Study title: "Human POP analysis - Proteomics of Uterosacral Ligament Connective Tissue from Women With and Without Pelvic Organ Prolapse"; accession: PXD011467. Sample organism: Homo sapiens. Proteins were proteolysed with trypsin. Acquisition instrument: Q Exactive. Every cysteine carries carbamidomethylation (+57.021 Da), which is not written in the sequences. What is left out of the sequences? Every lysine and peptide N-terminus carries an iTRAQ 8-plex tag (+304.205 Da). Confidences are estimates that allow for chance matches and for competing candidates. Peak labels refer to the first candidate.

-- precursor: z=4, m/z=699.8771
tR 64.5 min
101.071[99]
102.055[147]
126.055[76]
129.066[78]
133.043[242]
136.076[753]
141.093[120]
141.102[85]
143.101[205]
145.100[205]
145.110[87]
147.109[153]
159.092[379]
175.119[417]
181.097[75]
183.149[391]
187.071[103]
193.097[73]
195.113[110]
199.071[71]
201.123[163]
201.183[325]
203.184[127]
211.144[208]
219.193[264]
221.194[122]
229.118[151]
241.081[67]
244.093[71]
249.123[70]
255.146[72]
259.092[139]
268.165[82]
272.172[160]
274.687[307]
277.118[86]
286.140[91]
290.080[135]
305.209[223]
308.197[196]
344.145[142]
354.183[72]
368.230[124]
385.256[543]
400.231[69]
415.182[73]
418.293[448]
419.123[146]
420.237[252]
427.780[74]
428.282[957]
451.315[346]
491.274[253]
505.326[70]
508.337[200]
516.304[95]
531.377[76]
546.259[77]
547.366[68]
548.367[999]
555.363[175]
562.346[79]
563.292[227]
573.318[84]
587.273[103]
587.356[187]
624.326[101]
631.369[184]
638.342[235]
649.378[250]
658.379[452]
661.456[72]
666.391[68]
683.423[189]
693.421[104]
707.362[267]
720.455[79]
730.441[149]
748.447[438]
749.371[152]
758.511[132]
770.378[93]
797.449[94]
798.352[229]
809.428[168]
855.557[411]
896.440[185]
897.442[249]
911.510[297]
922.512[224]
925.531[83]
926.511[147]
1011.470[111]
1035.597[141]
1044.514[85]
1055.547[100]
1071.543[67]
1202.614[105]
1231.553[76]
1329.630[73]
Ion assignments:
451.315: y1
548.367: y2
274.687: y2(2+)
661.456: y3
758.511: y4
855.557: y5
428.282: y5(2+)
418.293: b1
505.326: b2
562.346: b3
649.378: b4
748.447: b5
911.510: b6
1071.543: b7
1329.630: b9
631.369: b4-H2O
730.441: b5-H2O
720.455: a5
268.165: AVP internal
286.140: DAV internal
308.197: PPL internal
344.145: EVD internal
415.182: DIDA internal
419.123: CEE internal
102.055: imm E
133.043: imm C(cam)
136.076: imm Y
305.209: intact tag
Top hit: LSGSVYCEEVDIDAVPPLPK (prob. 0.99)
Share of listed intensity explained: 40%
Backbone bonds with an ion: 13 of 19
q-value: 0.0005
Source protein: Mimecan (OGN, P20774)
Location: 100-119
Taxon: Homo sapiens
Neutral mass: 2795.479 Da
Stretches of unproven order: V10-V15